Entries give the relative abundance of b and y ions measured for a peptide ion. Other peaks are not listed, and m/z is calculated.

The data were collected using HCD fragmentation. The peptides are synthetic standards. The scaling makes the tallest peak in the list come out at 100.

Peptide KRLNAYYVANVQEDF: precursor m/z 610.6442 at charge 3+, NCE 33
(166.086,100.0) y1,
(281.113,43.0) y2,
(373.719,5.0) b6++,
(455.251,13.0) b7++,
(504.785,22.0) b8++,
(540.303,21.0) b9++,
(583.367,7.0) b5,
(597.325,38.0) b10++,
(646.859,19.0) b11++,
(710.888,4.0) b12++,
(746.431,11.0) b6,
(775.410,2.0) b13++,
(832.923,4.0) b14++,
(909.494,13.0) b7,
(1008.562,10.0) b8,
(1079.600,10.0) b9,
(1193.643,12.0) b10,
(1292.711,4.0) b11

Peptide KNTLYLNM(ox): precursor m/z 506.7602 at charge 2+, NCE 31
(166.053,98.1) y1,
(243.145,17.7) b2,
(280.096,100.0) y2,
(393.180,31.4) y3,
(424.237,7.8) b7++,
(457.277,35.3) b4,
(556.244,15.7) y4,
(620.340,62.8) b5,
(733.424,39.2) b6,
(847.467,15.7) b7

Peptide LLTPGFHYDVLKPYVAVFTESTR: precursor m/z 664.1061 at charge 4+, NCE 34
(175.119,23.0) y1,
(227.175,13.0) b2,
(276.167,6.0) y2,
(363.199,15.0) y3,
(492.241,26.0) y4,
(586.801,20.0) y10++,
(593.289,66.0) y5,
(628.837,4.0) b11++,
(692.885,70.0) b12++,
(740.357,100.0) y6,
(766.425,9.0) b7,
(822.943,44.0) b14++,
(839.426,36.0) y7,
(872.477,12.0) b15++,
(907.996,10.0) b16++,
(910.463,40.0) y8,
(1009.531,10.0) y9,
(1143.583,4.0) b10,
(1189.625,4.0) b21++,
(1384.762,16.0) b12

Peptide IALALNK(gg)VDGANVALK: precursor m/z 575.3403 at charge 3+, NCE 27
(147.113,9.0) y1,
(185.128,74.0) b2,
(260.197,8.0) y2,
(298.213,22.0) b3,
(331.234,14.0) y3,
(369.250,15.0) b4,
(419.761,4.0) b7++,
(544.345,6.0) y5,
(564.822,14.0) y10++,
(615.382,5.0) y6,
(621.844,31.0) y11++,
(672.404,34.0) y7,
(678.386,35.0) y12++,
(713.904,50.0) y13++,
(770.446,96.0) y14++,
(787.431,100.0) y8,
(805.965,52.0) y15++,
(838.515,5.0) b7,
(886.499,45.0) y9,
(1128.637,11.0) y10,
(1242.680,9.0) y11

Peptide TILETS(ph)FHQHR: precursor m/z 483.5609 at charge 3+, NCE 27
(175.119,12.0) y1,
(215.139,57.0) b2,
(289.151,3.0) y4++,
(312.178,9.0) y2,
(328.223,3.0) b3,
(362.686,5.0) y5++,
(440.236,13.0) y3,
(446.185,3.0) y6++,
(496.709,8.0) y7++,
(561.230,6.0) y8++,
(577.295,15.0) y4,
(617.772,100.0) y9++,
(674.314,3.0) y10++,
(724.364,9.0) y5,
(891.362,2.0) y6,
(992.410,2.0) y7

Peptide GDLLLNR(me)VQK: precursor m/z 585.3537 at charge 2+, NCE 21
(147.113,10.0) y1,
(275.171,9.0) y2,
(286.140,20.0) b3,
(374.240,4.0) y3,
(386.245,4.0) y6++,
(399.224,14.0) b4,
(442.787,12.0) y7++,
(499.329,100.0) y8++,
(512.308,15.0) b5,
(544.357,3.0) y4,
(556.843,3.0) y9++,
(658.399,17.0) y5,
(771.484,27.0) y6,
(796.468,5.0) b7,
(884.568,7.0) y7,
(895.536,14.0) b8,
(1023.595,16.0) b9

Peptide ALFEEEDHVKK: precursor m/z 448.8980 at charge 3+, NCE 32
(147.113,51.0) y1,
(185.128,70.0) b2,
(256.171,9.0) y4++,
(275.208,45.0) y2,
(313.685,4.0) y5++,
(332.197,2.0) b3,
(374.276,20.0) y3,
(378.206,4.0) y6++,
(442.727,22.0) y7++,
(507.249,42.0) y8++,
(511.335,44.0) y4,
(580.783,100.0) y9++,
(626.362,27.0) y5,
(637.325,5.0) y10++,
(755.405,34.0) y6,
(884.447,98.0) y7,
(1013.490,41.0) y8,
(1160.558,2.0) y9

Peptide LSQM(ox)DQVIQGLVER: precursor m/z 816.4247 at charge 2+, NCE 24
(175.119,15.0) y1,
(201.123,2.5) b2,
(304.162,30.0) y2,
(329.182,10.0) b3,
(403.230,42.5) y3,
(476.217,15.0) b4,
(516.314,7.5) y4,
(573.336,77.5) y5,
(591.244,15.0) b5,
(652.337,7.5) y11++,
(701.394,87.5) y6,
(716.367,52.5) y12++,
(719.303,12.5) b6,
(759.883,22.5) y13++,
(814.478,100.0) y7,
(818.371,32.5) b7,
(913.547,37.5) y8,
(931.455,17.5) b8,
(1041.605,20.0) y9,
(1059.514,12.5) b9,
(1116.535,5.0) b10,
(1156.632,27.5) y10,
(1229.620,7.5) b11,
(1303.667,20.0) y11,
(1328.688,5.0) b12

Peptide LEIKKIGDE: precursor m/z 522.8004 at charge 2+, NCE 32
(148.060,18.0) y1,
(243.134,98.0) b2,
(263.087,10.0) y2,
(320.109,5.0) y3,
(356.218,4.0) b3,
(401.737,68.0) y7++,
(433.193,9.0) y4,
(449.274,18.0) b8++,
(466.258,34.0) y8++,
(561.288,51.0) y5,
(612.408,10.0) b5,
(689.383,81.0) y6,
(725.492,10.0) b6,
(782.513,3.0) b7,
(802.467,100.0) y7,
(897.540,3.0) b8,
(931.509,20.0) y8

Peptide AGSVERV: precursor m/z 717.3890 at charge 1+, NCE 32
(118.086,5.0) y1,
(216.098,34.0) b3,
(274.187,81.0) y2,
(315.166,25.0) b4,
(403.230,8.0) y3,
(444.209,20.0) b5,
(502.298,6.0) y4,
(589.330,12.0) y5,
(600.310,100.0) b6

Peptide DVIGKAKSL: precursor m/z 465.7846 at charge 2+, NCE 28
(132.102,5.4) y1,
(215.103,62.4) b2,
(219.134,16.1) y2,
(273.684,1.1) y5++,
(302.195,5.4) y6++,
(328.187,7.5) b3,
(347.229,7.5) y3,
(358.737,75.3) y7++,
(385.208,2.1) b4,
(400.237,8.6) b8++,
(408.271,8.6) y8++,
(418.266,11.8) y4,
(513.303,2.1) b5,
(546.361,9.7) y5,
(584.340,7.5) b6,
(603.382,100.0) y6,
(712.435,10.8) b7,
(716.466,89.3) y7,
(799.467,3.2) b8

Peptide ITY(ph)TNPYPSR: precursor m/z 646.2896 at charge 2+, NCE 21
(175.119,5.0) y1,
(215.139,29.0) b2,
(262.151,7.0) y2,
(359.204,79.0) y3,
(458.169,16.0) b3,
(522.267,10.0) y4,
(539.224,6.0) y8++,
(559.216,20.0) b4,
(589.748,57.0) y9++,
(619.320,100.0) y5,
(673.259,56.0) b5,
(733.363,29.0) y6,
(770.312,4.0) b6,
(834.410,31.0) y7,
(933.375,32.0) b7,
(1030.428,3.0) b8,
(1077.440,44.0) y8,
(1178.488,9.0) y9

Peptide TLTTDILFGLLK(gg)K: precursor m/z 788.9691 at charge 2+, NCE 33
(147.113,10.0) y1,
(215.139,61.0) b2,
(316.187,10.0) b3,
(389.251,43.0) y2,
(502.335,34.0) y3,
(532.261,29.0) b5,
(615.419,12.0) y4,
(645.345,13.0) b6,
(672.440,76.0) y5,
(681.903,7.0) y11++,
(758.429,11.0) b7,
(819.509,100.0) y6,
(932.593,97.0) y7,
(1045.677,30.0) y8,
(1160.704,31.0) y9,
(1261.751,46.0) y10,
(1362.799,52.0) y11

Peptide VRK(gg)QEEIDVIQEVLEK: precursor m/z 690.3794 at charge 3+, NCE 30
(147.113,14.0) y1,
(256.177,8.0) b2,
(276.155,16.0) y2,
(313.690,5.0) b4++,
(373.208,2.0) y6++,
(378.212,13.0) b5++,
(389.239,27.0) y3,
(429.750,15.0) y7++,
(442.733,50.0) b6++,
(488.308,21.0) y4,
(498.315,4.0) b3,
(499.275,33.0) b7++,
(556.788,95.0) b8++,
(606.323,57.0) b9++,
(617.350,38.0) y5,
(626.373,15.0) b4,
(662.865,11.0) b10++,
(726.894,6.0) b11++,
(745.409,100.0) y6,
(755.416,18.0) b5,
(791.415,8.0) b12++,
(840.949,3.0) b13++,
(858.493,100.0) y7,
(884.458,56.0) b6,
(957.562,35.0) y8,
(985.531,1.0) y15++,
(997.543,14.0) b7,
(1072.589,71.0) y9,
(1112.569,35.0) b8,
(1185.672,13.0) y10,
(1211.638,17.0) b9,
(1314.715,3.0) y11,
(1324.722,5.0) b10